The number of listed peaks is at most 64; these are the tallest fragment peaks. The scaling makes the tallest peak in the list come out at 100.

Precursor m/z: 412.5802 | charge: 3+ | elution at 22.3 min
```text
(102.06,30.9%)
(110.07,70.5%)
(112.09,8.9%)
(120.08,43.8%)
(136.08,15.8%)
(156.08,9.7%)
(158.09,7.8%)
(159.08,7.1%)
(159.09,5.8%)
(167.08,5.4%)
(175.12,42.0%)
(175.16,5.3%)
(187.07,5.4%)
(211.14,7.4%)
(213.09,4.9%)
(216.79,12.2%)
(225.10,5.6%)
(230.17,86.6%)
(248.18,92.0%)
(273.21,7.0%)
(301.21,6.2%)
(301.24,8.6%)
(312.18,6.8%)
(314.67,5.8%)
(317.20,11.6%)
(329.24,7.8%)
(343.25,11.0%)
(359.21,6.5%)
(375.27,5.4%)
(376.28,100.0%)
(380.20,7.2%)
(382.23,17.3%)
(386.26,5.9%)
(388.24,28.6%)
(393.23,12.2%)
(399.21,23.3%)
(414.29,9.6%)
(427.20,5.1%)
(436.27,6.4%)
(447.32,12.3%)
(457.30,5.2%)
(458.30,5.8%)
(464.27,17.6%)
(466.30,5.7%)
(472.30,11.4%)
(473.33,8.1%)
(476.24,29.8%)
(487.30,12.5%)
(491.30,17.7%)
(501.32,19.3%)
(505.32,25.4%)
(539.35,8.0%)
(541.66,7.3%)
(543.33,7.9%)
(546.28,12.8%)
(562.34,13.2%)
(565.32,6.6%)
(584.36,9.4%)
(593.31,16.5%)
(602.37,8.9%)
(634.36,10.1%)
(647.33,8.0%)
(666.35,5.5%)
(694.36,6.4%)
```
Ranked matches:
1. (tmt)-ASLTEEK(tmt)	high, 98%
PTMs: a TMT 6/10/11-plex tag on the N-terminus and a TMT 6/10/11-plex tag on K7
Molecular formula: C48[13C]8H96N10[15N]2O18
Monoisotopic mass: 1234.7175 Da
Matched intensity: 34%
Neutral mass: 1234.719 Da
Order not fixed by the main ion series: none
Assigned peaks:
376.28: y1
505.32: y2
634.36: y3
301.21: b1
388.24: b2
501.32: b3
602.37: b4
487.30: y2-H2O
359.21: y4-H2O++
584.36: b4-H2O
273.21: a1
473.33: a3
102.06: imm. E
230.17: cleaved tag

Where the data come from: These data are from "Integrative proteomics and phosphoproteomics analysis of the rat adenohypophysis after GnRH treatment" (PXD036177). Species of origin: Rattus norvegicus. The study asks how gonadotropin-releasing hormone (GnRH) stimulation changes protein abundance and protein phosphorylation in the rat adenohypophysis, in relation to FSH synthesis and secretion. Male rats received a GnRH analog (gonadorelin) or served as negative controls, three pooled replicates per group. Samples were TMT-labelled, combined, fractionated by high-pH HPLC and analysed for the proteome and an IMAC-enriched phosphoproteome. The sample: material: adenohypophysis; multiplexed conditions: negative control and GnRH (gonadorelin) treated. The peptides result from digestion with trypsin. Fragmentation: HCD; instrument: Q Exactive HF.